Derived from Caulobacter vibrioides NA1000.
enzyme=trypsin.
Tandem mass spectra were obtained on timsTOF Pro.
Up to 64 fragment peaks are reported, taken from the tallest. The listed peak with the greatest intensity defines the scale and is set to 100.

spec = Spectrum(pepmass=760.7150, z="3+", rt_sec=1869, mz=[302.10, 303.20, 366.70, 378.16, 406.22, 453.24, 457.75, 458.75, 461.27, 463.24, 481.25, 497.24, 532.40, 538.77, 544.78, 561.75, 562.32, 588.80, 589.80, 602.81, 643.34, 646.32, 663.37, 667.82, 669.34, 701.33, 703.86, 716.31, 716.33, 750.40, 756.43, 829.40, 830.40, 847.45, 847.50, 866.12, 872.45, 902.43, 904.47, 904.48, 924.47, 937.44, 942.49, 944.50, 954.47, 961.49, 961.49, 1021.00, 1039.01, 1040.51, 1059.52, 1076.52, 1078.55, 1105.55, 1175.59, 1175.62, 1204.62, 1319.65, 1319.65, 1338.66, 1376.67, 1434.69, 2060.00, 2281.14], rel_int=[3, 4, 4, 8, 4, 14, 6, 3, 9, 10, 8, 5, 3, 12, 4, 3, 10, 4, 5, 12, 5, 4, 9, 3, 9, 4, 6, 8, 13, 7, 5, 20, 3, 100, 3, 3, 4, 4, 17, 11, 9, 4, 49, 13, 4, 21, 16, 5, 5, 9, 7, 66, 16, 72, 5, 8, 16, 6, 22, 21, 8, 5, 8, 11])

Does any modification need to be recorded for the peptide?
No modifications to list.

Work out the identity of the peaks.
303.20 y3, 461.27 y5, 562.32 y6, 663.37 y7, 750.40 y8, 847.45 y9, 904.47 y10, 961.49 y11, 481.25 y11++, 1076.52 y12, 538.77 y12++, 1175.59 y13, 1338.66 y14, 716.33 b7, 829.40 b8, 942.49 b9, 1105.55 b10, 1204.62 b11, 602.81 b11++, 1319.65 b12, 1376.67 b13, 1039.01 b21++, 366.70 y8-H2O++, 378.16 int. YVD

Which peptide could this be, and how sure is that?
#1 ADGTKQDLLYVDGGPSTTGTVGK (99%)